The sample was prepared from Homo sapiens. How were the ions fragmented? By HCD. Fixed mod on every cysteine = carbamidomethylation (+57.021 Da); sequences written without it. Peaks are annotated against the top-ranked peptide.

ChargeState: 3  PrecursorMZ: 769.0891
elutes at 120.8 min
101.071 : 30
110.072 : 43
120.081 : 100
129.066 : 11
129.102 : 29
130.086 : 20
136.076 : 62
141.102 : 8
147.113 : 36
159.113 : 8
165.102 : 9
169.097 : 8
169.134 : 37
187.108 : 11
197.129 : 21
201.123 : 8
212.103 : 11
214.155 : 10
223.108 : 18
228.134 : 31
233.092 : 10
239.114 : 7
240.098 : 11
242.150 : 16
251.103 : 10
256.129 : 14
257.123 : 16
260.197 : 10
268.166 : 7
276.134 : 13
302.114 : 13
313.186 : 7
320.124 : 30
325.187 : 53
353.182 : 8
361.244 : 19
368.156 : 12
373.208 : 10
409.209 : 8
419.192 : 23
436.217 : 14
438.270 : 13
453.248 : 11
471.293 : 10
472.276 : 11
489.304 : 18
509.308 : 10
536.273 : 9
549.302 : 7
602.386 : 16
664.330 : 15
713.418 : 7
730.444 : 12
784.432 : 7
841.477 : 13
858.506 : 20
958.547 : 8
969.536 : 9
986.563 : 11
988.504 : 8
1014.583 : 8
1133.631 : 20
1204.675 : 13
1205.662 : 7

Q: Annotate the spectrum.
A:
147.113: y1 +K
260.197: y2 +L
361.244: y3 +T
489.304: y4 +Q
602.386: y5 +I
730.444: y6 +Q
858.506: y7 +Q
986.563: y8 +Q
1133.631: y9 +F
1204.675: y10 +A
251.103: b2 +YS
536.273: b5 +SVV
664.330: b6 +Q
988.504: b9 +PVQ
129.102: y1-H2O
130.086: y1-NH3
471.293: y4-H2O
472.276: y4-NH3
713.418: y6-NH3
841.477: y7-NH3
969.536: y8-NH3
233.092: b2-H2O
320.124: b3-H2O
419.192: b4-H2O
223.108: a2
159.113: int(SV-CO)
169.097: int(SV-H2O)
169.134: int(PV-CO)
187.108: int(SV)
197.129: int(PV)
214.155: int(QL-CO)
228.134: int(VQ)
242.150: int(QL)
257.123: int(QQ)
276.134: int(FQ)
313.186: int(QLA)
325.187: int(VQP)
373.208: int(SSVV)
438.270: int(PVQL)
453.248: int(QPVQ)
509.308: int(PVQLA)
101.071: imm(Q)
120.081: imm(F)
136.076: imm(Y)

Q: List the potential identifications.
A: YSSVVQPVQLAFQQQIQTLK
Match confidence: 0.99

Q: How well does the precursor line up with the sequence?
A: Since the calculated m/z is 769.0899, the error works out to -1.0 ppm.

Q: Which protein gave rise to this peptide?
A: Calcium homeostasis endoplasmic reticulum protein (CHERP, Q8IWX8), residues 299 to 318.